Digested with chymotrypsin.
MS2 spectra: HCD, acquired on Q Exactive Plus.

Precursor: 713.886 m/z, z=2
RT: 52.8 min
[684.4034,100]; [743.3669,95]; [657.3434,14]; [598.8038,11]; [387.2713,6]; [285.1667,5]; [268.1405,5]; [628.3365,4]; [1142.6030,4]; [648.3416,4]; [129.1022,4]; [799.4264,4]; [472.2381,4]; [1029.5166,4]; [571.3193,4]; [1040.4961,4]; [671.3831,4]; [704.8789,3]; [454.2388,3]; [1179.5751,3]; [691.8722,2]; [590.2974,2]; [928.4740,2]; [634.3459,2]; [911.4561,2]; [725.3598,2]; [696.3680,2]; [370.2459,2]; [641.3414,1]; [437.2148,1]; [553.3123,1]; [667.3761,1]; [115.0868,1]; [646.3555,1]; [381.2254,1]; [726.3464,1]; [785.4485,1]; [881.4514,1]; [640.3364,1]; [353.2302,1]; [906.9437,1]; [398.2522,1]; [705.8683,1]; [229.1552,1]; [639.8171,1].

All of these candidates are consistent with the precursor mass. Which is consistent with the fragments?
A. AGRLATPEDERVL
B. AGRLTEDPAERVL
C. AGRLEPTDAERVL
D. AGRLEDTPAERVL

Candidate B.

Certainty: firm
Annotation: 268.14: b3-NH3, 285.17: b3, 370.25: y3-NH3, 381.23: b4-NH3, 387.27: y3, 398.25: b4, 454.24: internal PAER, 553.31: internal PAERV, 590.30: b11-NH3++, 598.80: b11++, 628.34: b6, 639.82: b12-NH3++, 641.34: y11-NH3++, 648.34: b12++, 667.38: y6-NH3, 684.40: y6, 704.88: precursor-H2O++, 725.36: b7-H2O, 726.35: b7-NH3, 743.37: b7, 799.43: y7, 911.46: b9, 928.47: y8, 1029.52: y9, 1040.50: b10, 1142.60: y10, 1179.58: b11-NH3